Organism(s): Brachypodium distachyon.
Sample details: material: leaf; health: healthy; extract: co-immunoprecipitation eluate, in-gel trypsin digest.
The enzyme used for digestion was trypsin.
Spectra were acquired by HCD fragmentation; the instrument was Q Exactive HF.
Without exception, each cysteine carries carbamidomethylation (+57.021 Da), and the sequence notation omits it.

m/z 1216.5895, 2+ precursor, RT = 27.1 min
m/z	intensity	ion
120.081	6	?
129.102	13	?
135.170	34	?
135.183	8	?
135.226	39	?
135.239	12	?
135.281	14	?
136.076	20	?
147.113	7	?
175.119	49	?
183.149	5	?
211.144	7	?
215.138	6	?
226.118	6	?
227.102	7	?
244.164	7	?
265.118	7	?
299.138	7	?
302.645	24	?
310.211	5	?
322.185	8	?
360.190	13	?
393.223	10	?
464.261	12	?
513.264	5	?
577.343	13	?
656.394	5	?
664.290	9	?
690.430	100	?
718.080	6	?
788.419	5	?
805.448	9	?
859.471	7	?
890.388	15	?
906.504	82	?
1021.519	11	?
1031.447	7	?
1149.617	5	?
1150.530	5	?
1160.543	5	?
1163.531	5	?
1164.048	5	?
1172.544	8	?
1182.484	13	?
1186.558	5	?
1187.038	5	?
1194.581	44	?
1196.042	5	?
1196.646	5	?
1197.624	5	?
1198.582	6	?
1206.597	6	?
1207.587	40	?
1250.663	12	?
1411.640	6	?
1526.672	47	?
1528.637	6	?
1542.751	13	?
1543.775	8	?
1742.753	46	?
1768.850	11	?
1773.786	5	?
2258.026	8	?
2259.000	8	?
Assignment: unassigned
Observed mass: 2431.164 Da